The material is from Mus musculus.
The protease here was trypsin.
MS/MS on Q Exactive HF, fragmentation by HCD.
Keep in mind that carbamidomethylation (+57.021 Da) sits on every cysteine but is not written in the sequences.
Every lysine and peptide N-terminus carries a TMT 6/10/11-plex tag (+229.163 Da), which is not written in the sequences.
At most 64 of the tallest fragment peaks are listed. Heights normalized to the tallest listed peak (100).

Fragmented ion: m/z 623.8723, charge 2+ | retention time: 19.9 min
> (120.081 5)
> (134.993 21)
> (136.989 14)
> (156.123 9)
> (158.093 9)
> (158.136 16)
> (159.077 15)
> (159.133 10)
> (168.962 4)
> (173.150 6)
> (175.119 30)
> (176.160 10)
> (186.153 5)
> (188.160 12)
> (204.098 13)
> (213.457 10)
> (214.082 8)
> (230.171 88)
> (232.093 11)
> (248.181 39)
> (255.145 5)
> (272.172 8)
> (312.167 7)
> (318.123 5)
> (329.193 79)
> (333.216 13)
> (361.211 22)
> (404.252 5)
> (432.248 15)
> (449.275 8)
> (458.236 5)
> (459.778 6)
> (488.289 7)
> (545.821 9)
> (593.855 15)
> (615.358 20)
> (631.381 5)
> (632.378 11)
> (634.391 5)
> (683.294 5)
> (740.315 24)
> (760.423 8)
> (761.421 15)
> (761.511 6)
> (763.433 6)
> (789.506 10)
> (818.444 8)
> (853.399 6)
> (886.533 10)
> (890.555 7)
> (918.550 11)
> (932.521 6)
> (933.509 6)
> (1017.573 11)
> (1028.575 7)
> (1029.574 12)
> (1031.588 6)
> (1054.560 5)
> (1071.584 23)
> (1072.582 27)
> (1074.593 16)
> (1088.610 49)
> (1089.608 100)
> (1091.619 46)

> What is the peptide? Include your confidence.
MAKEGPR, 99%

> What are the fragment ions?
158.093 y1-17, 175.119 y1, 230.171 cleaved tag, 255.145 y2-17, 272.172 y2, 312.167 y3-17, 329.193 y3, 333.216 a1, 361.211 b1, 404.252 a2, 432.248 b2, 458.236 y4, 459.778 b4(2+), 488.289 b5(2+), 615.358 parent-17(2+), 761.511 a3, 789.506 b3, 886.533 y6, 890.555 a4, 918.550 b4